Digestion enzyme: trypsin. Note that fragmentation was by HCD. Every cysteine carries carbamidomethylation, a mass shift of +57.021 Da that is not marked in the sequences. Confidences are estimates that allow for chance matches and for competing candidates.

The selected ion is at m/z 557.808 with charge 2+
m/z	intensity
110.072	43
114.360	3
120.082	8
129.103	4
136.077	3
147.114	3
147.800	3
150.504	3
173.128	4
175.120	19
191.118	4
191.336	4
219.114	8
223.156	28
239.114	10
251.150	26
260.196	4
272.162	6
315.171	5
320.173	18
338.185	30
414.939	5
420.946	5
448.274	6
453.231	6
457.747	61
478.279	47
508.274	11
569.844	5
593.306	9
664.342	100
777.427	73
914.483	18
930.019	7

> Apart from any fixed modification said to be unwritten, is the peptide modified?
No, none to report.

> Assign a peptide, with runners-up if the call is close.
VTHIADGVFR
Est. probability: 0.99
Could also be: n/a

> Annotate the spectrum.
  664.34 y6+
  777.43 y7+
  457.75 y8++
  478.28 y4+
  110.07 immonium H
  338.19 b3+
  223.16 HI-CO internal
  251.15 HI internal
  175.12 y1+
  320.17 b3-H2O+
  914.48 y8+
  508.27 y9++
  239.11 TH internal
  593.31 y5+
  120.08 immonium F
  173.13 a2+